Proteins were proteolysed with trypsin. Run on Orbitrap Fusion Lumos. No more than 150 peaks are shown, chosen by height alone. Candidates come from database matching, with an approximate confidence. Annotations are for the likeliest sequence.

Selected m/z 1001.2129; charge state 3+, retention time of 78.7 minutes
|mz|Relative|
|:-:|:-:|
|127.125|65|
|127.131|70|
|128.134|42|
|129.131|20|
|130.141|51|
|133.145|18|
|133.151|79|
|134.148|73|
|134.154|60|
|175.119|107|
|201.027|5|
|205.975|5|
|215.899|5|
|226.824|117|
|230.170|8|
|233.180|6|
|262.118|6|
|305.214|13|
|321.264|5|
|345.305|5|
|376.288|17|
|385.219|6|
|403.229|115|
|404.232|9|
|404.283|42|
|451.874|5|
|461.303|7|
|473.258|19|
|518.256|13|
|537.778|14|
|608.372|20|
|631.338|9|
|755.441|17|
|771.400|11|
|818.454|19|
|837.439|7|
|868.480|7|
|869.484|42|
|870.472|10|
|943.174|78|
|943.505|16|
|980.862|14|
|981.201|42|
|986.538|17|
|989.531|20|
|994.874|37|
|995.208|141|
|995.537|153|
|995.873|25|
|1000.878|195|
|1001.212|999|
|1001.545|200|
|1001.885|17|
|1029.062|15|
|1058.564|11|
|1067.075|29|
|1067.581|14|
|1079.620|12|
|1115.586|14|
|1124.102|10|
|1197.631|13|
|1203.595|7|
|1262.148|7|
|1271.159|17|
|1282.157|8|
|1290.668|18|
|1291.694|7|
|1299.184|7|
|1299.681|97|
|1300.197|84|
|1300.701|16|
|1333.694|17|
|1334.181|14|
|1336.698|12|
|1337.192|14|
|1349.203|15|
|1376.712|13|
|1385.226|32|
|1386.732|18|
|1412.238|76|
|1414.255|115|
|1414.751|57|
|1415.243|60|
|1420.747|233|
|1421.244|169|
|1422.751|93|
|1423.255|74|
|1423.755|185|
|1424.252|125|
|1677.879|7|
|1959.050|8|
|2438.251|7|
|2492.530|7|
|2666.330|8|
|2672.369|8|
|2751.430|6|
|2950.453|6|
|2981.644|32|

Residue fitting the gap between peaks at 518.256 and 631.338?
Measured gap 113.082 versus residue mass 113.084: a match to leucine or isoleucine (L/I).

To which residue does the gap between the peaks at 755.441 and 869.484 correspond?
Gap 114.043: asparagine (N), residue mass 114.043.

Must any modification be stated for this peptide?
Yes. To be listed: a TMTpro tag on the N-terminus and a TMTpro tag on K11.

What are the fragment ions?
175.12 is y1 +R, 403.23 is y3 +LD, 518.26 is y4 +D, 631.34 is y5 +L, 473.26 is y8(2+) +GTR, 537.78 is y9(2+) +E, 1203.60 is y10 +E, 818.45 is y11(2+) +K[TMTpro], 1067.08 is y16(2+), 1124.10 is y17(2+) +N, 1197.63 is y18(2+) +F, 1271.16 is y19(2+) +F, 1299.68 is y20(2+) +G, 404.28 is b1 +[TMTpro]-V, 461.30 is b2 +G, 608.37 is b3 +F, 755.44 is b4 +F, 869.48 is b5 +N, 1079.62 is b7 +PI, 1029.06 is b13(2+), 1414.26 is b20(2+), 385.22 is y3-H2O, 870.47 is y7-H2O, 1058.56 is y16-NH3(2+), 1115.59 is y17-NH3(2+), 1290.67 is y20-H2O(2+), 1291.69 is b18-NH3(2+), 376.29 is a1, 995.21 is precursor-H2O(3+), 1001.21 is precursor(3+), 262.12 is int FN, 305.21 is intact tag, 127.13 is reporter, 127.13 is reporter, 128.13 is reporter, 129.13 is reporter, 130.14 is reporter, 133.15 is reporter, 133.15 is reporter, 134.15 is reporter, 134.15 is reporter, 404.23 is y3 13C, 995.54 is precursor-H2O(3+) 13C, 995.87 is precursor-H2O(3+) 13C2, 1001.55 is precursor(3+) 13C, 1001.89 is precursor(3+) 13C2, 1067.58 is y16(2+) 13C, 1414.75 is b20(2+) 13C, 1415.24 is b20(2+) 13C2

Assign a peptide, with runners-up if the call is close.
* [TMTpro]-VGFFNPIASEK[TMTpro]EEGTRLDLDR, 99%